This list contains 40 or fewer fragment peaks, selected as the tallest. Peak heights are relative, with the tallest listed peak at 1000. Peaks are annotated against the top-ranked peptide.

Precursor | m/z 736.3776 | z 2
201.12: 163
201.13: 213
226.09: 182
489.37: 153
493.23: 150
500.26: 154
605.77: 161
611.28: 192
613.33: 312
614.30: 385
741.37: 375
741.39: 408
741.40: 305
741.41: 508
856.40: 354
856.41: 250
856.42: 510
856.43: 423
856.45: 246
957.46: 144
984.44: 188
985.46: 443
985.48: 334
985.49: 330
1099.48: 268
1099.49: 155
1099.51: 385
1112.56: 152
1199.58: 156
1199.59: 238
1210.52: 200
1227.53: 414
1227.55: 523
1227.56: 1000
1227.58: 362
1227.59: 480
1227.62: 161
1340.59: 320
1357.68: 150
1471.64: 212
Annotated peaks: 201.12 a2; 493.23 b8++; 605.77 b10-NH3++; 613.33 b5; 741.39 b6; 856.42 b7; 957.46 a8; 985.46 b8; 1099.51 b9; 1199.58 a10; 1210.52 b10-NH3; 1227.56 b10
Best match: DIRDIQDENQLL (99%)
Calculated monoisotopic mass: 1470.7314 Da
Error: +6.3 ppm
Cleavages seen: 6 of 11
From protein: Syntaxin-11 (STX11, O75558)
Position in protein: 47-58
Order not shown by the fragments: D1-I5

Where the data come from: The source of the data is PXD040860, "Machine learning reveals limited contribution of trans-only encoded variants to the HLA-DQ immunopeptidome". The material is from Homo sapiens. Sample conditions: run type: fraction series; strain: IHW09063; material: HLA-homozygous B lymphoblastoid cells; medium: RPMI with 15% fetal bovine serum and sodium pyruvate; extract: HLA-DQ-bound peptides (SPVL3 antibody affinity eluate); fraction: RP-HPLC fraction 21. Protease digestion: not performed. The instrument used was TripleTOF 5600.